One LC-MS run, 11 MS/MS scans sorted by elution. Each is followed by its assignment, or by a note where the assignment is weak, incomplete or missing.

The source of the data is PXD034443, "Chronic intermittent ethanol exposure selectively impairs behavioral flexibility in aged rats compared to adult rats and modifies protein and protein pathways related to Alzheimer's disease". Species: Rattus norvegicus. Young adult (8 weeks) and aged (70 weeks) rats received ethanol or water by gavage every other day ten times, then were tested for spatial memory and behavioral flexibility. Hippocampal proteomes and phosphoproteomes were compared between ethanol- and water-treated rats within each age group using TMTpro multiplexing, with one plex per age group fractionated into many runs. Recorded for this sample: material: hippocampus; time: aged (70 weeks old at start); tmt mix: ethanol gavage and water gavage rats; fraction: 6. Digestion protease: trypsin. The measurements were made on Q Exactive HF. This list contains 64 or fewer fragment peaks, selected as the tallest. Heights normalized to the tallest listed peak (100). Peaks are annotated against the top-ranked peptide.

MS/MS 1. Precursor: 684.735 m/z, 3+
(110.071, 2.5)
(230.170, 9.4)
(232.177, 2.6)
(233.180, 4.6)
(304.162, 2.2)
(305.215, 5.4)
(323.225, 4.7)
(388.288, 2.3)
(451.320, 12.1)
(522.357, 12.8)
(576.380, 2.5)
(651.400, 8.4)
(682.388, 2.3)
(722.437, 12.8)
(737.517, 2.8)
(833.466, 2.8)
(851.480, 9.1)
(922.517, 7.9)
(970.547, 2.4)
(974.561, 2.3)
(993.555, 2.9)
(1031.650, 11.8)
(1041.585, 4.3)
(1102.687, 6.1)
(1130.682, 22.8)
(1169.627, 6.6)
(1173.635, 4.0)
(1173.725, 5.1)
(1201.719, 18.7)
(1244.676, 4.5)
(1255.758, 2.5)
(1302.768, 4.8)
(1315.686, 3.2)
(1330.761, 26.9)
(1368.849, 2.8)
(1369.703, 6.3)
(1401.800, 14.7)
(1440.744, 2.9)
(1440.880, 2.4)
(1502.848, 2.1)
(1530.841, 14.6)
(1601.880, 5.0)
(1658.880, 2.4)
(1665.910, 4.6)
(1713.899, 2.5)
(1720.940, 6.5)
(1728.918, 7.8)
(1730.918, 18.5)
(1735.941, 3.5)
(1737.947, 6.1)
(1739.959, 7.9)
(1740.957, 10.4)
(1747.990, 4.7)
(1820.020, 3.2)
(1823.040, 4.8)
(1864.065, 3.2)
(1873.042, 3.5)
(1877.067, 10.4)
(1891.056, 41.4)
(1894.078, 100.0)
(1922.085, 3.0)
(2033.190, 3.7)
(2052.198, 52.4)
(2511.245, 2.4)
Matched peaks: 451.320 = y1, 522.357 = y2, 651.400 = y3, 722.437 = y4, 851.480 = y5, 922.517 = y6, 993.555 = y7, 1315.686 = y11, 737.517 = b1, 1130.682 = b6, 1201.719 = b7, 1330.761 = b8, 1401.800 = b9, 1530.841 = b10, 1601.880 = b11, 833.466 = y5-H2O, 1102.687 = a6, 1173.725 = a7, 1302.768 = a8, 1502.848 = a10, 2052.198 = parent, 305.215 = tag ion
Top hit: [TMTpro]-K[TMTpro]GD[Dehydrated]APAAEAEAK[TMTpro] (prob. 85%); or another sequence or form (prob. 15%)
Explained intensity: 43% | Protein match: Neuromodulin (Gap43, P07936)

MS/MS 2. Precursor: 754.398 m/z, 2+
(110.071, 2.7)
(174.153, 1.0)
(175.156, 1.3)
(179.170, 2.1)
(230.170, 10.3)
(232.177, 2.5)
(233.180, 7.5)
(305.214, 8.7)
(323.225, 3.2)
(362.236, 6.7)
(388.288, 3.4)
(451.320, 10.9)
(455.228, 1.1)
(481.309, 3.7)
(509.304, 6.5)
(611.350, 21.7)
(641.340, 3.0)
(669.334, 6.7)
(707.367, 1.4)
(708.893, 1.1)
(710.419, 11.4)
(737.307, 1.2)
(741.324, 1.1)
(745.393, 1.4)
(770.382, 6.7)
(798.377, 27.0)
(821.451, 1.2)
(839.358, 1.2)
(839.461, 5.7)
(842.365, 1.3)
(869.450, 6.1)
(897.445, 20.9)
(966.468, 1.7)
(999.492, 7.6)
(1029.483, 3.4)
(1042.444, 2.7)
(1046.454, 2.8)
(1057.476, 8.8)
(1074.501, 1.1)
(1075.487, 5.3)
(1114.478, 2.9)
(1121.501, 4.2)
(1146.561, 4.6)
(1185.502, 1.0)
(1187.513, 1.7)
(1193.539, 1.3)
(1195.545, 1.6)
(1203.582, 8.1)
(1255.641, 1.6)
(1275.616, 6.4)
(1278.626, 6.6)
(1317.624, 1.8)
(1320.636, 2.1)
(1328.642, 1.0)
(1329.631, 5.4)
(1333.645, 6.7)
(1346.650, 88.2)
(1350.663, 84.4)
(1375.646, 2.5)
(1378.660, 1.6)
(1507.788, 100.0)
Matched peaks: 451.320 = y1, 611.350 = y2, 710.419 = y3, 839.461 = y4, 999.492 = y5, 1146.561 = y6, 362.236 = b1, 509.304 = b2, 669.334 = b3, 798.377 = b4, 897.445 = b5, 1057.476 = b6, 821.451 = y4-H2O, 481.309 = a2, 641.340 = a3, 770.382 = a4, 869.450 = a5, 1029.483 = a6, 745.393 = parent-H2O^2, 1507.788 = parent, 305.214 = tag ion
Top hit: [TMTpro]-GFC[Carbamidomethyl]EVC[Carbamidomethyl]K[TMTpro] (prob. 99%)
Explained intensity: 49% | Protein match: Prosaposin (Psap, P10960)

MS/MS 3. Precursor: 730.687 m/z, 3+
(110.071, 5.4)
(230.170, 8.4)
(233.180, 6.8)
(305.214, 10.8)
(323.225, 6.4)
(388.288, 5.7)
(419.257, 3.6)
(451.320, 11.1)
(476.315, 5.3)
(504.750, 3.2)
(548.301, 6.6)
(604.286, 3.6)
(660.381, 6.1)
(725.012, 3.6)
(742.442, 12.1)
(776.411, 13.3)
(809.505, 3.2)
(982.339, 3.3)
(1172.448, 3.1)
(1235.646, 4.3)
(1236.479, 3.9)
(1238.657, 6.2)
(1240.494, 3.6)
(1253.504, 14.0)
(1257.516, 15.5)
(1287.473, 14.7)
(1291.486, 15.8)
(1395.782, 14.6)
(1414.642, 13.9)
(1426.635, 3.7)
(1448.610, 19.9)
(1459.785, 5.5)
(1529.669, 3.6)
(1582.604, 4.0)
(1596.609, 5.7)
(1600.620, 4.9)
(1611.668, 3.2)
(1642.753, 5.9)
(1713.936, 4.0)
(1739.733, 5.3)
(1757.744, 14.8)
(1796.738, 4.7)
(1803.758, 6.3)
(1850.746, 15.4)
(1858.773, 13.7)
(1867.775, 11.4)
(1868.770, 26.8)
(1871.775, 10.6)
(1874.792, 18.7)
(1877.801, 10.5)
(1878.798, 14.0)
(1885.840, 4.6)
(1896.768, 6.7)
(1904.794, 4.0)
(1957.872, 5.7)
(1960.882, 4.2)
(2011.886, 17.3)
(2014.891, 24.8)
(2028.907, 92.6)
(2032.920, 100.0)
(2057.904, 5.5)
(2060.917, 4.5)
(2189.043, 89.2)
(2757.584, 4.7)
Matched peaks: 451.320 = y1, 742.442 = y3, 504.750 = y5^2, 1414.642 = y8, 1529.669 = y9, 1642.753 = y10, 419.257 = b1, 548.301 = b2, 776.411 = b4, 1448.610 = b9, 1611.668 = b10, 1739.733 = b11, 725.012 = parent-NH3^3, 305.214 = tag ion
Top hit: [TMTpro]-NEIDNYEEDYQK[TMTpro] + a sodium ion in place of a proton (+21.982 Da) (site open) (prob. 40%); or another sequence or form (prob. 60%)

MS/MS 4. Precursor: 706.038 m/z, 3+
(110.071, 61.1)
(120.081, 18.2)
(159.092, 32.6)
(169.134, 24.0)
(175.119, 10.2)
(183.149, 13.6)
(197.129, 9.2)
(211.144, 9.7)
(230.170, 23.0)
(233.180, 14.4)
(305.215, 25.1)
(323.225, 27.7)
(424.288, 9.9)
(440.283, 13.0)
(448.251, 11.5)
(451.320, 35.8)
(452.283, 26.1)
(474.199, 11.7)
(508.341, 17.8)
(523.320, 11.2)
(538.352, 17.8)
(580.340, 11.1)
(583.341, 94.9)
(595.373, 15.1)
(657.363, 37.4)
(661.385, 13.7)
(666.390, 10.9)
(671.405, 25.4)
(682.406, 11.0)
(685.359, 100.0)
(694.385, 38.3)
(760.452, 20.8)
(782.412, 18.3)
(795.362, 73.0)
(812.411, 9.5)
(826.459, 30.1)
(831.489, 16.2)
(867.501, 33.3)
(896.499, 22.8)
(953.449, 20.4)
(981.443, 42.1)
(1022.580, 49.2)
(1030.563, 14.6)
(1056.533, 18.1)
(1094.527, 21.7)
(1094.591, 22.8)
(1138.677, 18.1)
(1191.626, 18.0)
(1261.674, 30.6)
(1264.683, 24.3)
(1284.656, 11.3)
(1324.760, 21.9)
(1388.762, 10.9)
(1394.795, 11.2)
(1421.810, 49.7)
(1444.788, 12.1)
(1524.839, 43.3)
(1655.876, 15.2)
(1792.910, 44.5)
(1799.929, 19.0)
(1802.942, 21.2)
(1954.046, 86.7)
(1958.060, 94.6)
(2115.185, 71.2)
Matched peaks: 451.320 = y1, 538.352 = y2, 595.373 = y3, 682.406 = y4, 826.459 = y6, 1022.580 = y8, 795.362 = b5, 981.443 = b6, 1094.527 = b7, 953.449 = a6, 159.092 = imm W, 305.215 = tag ion
Top hit: [TMTpro]-AC[Carbamidomethyl]GSDWIPVGSSGSK[TMTpro] (prob. 99%)
Explained intensity: 21% | Protein match: Neurochondrin (Ncdn, O35095)

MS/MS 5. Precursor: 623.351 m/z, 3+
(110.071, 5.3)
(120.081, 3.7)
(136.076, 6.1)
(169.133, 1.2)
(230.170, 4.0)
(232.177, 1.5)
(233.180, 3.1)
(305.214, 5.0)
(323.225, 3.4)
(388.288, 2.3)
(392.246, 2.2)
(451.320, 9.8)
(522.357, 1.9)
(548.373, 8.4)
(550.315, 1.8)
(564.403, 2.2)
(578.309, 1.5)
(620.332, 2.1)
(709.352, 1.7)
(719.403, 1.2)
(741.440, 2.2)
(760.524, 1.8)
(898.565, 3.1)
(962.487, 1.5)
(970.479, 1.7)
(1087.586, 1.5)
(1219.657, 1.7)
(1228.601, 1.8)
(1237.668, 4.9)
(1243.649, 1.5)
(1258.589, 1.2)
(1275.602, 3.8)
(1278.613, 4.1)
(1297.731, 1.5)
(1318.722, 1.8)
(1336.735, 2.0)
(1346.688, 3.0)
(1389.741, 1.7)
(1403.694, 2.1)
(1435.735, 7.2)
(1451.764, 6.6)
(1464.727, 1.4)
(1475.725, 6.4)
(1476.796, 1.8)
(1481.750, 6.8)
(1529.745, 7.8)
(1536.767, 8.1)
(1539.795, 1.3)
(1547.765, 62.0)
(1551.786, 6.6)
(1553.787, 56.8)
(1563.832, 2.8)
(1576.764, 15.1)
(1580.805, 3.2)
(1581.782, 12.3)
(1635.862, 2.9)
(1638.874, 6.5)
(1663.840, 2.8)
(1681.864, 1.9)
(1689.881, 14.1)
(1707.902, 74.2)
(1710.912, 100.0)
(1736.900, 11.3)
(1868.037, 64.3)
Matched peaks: -
Top hit: unassigned

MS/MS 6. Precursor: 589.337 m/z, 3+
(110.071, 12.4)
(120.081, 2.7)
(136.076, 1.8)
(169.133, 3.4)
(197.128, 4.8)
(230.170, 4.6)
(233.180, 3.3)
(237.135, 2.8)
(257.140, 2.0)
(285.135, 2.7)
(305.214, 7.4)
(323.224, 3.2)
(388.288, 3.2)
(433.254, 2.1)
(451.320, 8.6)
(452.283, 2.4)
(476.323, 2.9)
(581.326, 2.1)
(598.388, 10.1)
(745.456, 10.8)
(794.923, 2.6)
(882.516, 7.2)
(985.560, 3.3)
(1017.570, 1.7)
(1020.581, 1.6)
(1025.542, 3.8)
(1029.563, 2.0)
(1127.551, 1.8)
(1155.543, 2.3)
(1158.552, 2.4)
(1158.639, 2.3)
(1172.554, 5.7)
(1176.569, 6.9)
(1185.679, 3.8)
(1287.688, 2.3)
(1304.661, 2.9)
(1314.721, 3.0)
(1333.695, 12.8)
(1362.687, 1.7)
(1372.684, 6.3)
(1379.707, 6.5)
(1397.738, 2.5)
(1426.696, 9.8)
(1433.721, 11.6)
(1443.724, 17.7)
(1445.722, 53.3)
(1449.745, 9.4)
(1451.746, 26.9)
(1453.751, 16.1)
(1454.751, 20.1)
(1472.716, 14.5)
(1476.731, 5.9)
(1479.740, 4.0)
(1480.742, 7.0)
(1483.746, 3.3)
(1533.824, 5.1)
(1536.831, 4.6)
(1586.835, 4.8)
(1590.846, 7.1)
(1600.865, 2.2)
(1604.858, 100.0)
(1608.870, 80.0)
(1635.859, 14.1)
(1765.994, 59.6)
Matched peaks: -
Top hit: unidentified

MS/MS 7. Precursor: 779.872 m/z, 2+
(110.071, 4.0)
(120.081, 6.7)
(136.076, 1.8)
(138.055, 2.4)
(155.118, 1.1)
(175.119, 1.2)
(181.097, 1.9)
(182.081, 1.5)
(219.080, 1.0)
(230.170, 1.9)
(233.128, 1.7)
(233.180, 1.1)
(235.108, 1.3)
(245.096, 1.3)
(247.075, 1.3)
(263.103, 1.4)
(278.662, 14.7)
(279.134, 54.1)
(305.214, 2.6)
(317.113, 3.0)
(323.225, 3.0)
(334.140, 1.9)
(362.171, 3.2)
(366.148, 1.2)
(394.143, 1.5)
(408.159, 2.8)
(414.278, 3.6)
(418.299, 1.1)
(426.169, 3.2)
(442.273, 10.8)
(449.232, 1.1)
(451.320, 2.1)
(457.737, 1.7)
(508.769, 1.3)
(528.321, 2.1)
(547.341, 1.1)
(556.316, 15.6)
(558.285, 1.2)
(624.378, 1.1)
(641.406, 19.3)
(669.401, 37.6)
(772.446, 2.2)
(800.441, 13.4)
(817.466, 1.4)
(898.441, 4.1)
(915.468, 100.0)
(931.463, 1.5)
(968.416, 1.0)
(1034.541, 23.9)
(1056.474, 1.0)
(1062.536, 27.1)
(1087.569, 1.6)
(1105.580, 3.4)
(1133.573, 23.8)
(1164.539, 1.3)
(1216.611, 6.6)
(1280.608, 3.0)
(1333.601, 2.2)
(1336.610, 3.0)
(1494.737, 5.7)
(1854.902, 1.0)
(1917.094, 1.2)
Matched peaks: 182.081 = y1, 279.134 = y2, 426.169 = y3, 442.273 = b1, 556.316 = b2, 669.401 = b3, 800.441 = b4, 915.468 = b5, 1062.536 = b6, 1133.573 = b7, 1280.608 = b8, 362.171 = y3-CH4SO, 408.159 = y3-H2O, 898.441 = b5-NH3, 449.232 = b5-H2O^2, 558.285 = b7-H2O^2, 1216.611 = b8-CH4SO, 414.278 = a1, 528.321 = a2, 641.406 = a3, 772.446 = a4, 1034.541 = a6, 1105.580 = a7, 219.080 = int AM[Oxidation], 235.108 = int DF-CO, 245.096 = int M[Oxidation]P, 247.075 = int MD, 263.103 = int DF, 334.140 = int DFA, 366.148 = int FAM[Oxidation], 394.143 = int MDF, 110.071 = imm H, 120.081 = imm F, 136.076 = imm Y, 305.214 = tag ion
Top hit: [TMTpro]-HNIMDFAM[Oxidation]PY (prob. 99%)
Explained intensity: 86% | Protein match: Clathrin heavy chain 1 (Cltc, P11442)

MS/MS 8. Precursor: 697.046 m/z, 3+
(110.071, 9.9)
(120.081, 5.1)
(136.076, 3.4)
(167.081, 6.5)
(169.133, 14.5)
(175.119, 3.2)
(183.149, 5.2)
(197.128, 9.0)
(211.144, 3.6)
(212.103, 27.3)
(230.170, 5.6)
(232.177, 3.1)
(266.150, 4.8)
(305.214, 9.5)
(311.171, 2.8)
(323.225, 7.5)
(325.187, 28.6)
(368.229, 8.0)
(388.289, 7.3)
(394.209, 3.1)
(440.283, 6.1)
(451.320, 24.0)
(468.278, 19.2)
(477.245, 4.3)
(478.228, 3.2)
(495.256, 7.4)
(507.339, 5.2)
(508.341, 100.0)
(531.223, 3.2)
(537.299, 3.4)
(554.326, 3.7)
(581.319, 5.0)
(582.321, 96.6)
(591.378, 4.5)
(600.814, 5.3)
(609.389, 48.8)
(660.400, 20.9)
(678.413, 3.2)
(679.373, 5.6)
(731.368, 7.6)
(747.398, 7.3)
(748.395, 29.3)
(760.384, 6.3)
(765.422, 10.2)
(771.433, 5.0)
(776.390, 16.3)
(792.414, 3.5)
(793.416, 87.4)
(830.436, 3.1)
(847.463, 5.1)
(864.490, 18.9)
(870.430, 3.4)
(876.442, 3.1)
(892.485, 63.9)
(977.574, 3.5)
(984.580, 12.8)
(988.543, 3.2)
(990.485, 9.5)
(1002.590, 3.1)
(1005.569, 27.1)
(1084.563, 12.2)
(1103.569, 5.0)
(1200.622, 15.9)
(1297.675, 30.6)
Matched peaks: 451.320 = y1, 508.341 = y2, 609.389 = y3, 760.384 = y4, 1084.563 = y7, 468.278 = b1, 582.321 = b2, 679.373 = b3, 793.416 = b4, 892.485 = b5, 1005.569 = b6, 591.378 = y3-H2O, 870.430 = y5-H2O, 776.390 = b4-NH3, 988.543 = b6-NH3, 440.283 = a1, 554.326 = a2, 765.422 = a4, 864.490 = a5, 977.574 = a6, 169.133 = int PV-CO, 183.149 = int LP-CO, 197.128 = int PV, 211.144 = int LP, 212.103 = int NP, 311.171 = int PNV, 325.187 = int PVQ, 136.076 = imm Y, 305.214 = tag ion
Top hit: [TMTpro]-YNPNVLPVQC[Trioxidation]TGK[TMTpro] (prob. 90%)
Explained intensity: 71% | Protein match: Sodium/potassium-transporting ATPase subunit beta-1 (Atp1b1, P07340)

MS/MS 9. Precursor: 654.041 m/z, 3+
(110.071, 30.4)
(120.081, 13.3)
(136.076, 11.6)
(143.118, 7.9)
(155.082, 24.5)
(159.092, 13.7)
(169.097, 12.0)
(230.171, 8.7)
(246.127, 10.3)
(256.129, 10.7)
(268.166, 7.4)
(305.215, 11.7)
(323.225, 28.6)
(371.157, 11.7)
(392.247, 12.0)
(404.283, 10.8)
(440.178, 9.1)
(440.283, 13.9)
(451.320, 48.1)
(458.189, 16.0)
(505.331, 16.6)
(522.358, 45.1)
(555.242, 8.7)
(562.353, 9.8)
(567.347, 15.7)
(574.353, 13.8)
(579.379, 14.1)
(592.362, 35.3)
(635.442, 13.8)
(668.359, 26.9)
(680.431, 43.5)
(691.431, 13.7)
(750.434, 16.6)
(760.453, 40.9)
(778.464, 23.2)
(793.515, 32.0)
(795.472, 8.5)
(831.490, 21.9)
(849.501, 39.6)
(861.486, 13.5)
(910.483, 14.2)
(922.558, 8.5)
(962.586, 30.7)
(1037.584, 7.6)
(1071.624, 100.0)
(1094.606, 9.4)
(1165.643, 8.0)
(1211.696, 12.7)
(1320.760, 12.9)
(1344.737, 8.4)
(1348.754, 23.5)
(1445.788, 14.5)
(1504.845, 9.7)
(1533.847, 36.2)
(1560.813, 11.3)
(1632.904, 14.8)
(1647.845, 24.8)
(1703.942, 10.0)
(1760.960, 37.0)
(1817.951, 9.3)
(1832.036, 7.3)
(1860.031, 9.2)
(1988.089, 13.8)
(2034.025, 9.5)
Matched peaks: 451.320 = y1, 522.358 = y2, 635.442 = y3, 795.472 = y4, 404.283 = b1, 567.347 = b2, 680.431 = b3, 793.515 = b4, 922.558 = b5, 1037.584 = b6, 1094.606 = b7, 1165.643 = b8, 505.331 = y2-NH3, 136.076 = imm Y, 305.215 = tag ion
Top hit: [TMTpro]-VYLLEN[Deamidated]GAC[Carbamidomethyl]IAK[TMTpro] (prob. 99%)
Explained intensity: 24% | Protein match: Regulating synaptic membrane exocytosis protein 1 (Rims1, Q9JIR4)

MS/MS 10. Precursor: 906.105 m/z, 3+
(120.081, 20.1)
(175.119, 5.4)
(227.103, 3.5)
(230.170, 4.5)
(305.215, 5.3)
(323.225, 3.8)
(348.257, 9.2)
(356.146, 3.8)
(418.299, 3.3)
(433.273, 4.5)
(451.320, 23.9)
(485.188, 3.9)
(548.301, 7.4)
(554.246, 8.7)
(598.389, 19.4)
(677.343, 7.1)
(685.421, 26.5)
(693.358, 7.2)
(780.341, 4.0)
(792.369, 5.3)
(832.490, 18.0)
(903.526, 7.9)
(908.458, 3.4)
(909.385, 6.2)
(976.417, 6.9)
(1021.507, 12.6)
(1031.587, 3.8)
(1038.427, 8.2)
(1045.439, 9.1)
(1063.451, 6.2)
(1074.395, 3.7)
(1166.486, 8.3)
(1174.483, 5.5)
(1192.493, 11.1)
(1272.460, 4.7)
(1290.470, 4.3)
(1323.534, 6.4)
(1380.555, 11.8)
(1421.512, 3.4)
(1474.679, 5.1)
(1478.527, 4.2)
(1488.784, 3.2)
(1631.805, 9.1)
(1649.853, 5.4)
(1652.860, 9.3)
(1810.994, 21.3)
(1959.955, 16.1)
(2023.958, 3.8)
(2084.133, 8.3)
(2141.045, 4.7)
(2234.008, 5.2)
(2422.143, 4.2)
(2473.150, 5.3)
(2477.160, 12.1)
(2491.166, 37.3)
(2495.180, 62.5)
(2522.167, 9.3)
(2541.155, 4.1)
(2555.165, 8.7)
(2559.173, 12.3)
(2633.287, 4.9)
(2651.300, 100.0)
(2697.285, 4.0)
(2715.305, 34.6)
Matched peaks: -
Top hit: unidentified

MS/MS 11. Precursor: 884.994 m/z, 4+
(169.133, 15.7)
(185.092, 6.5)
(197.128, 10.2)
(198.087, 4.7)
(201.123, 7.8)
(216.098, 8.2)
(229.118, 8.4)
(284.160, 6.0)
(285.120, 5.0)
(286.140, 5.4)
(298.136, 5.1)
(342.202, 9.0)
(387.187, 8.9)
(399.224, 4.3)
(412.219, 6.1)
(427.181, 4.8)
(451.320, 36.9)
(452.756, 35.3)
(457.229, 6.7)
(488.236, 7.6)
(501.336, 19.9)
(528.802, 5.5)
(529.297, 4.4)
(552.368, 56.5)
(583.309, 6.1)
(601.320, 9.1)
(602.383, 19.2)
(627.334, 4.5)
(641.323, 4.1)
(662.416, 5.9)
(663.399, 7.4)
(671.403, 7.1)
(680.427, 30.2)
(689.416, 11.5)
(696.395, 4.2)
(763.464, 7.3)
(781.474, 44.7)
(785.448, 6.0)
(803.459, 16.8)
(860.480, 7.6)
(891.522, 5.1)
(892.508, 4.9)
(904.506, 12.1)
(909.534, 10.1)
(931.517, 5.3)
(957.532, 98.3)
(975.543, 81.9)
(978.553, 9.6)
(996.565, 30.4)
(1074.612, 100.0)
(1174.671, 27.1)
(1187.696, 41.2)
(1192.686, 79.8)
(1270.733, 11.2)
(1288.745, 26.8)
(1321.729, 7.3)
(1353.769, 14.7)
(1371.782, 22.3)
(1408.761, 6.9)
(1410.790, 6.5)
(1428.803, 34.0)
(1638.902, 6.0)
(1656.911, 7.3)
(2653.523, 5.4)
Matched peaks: 451.320 = y1, 552.368 = y2, 680.427 = y3, 781.474 = y4, 909.534 = y5, 996.565 = y6, 1192.686 = y8, 1321.729 = y9, 1408.761 = y10, 501.336 = b2, 602.383 = b3, 689.416 = b4, 803.459 = b5, 904.506 = b6, 975.543 = b7, 1074.612 = b8, 1187.696 = b9, 1288.745 = b10, 662.416 = y3-H2O, 663.399 = y3-NH3, 763.464 = y4-H2O, 891.522 = y5-H2O, 892.508 = y5-NH3, 978.553 = y6-H2O, 1174.671 = y8-H2O, 671.403 = b4-H2O, 785.448 = b5-H2O, 957.532 = b7-H2O, 1270.733 = b10-H2O, 1371.782 = b11-H2O, 1428.803 = b12-H2O, 1656.911 = b14-H2O, 169.133 = int PV-CO, 197.128 = int PV, 198.087 = int NT-H2O, 201.123 = int VT, 216.098 = int NT, 229.118 = int LD, 284.160 = int PVS, 286.140 = int GLD, 342.202 = int LDL, 387.187 = int TGLD, 399.224 = int GLDL, 412.219 = int PVSQ, 457.229 = int DLLD, 641.323 = int PVSQTQ
Top hit: [TMTpro]-PVTSNTAVLTTGLDLLDLSEPVSQTQTK[TMTpro] (prob. 99%)
Explained intensity: 87%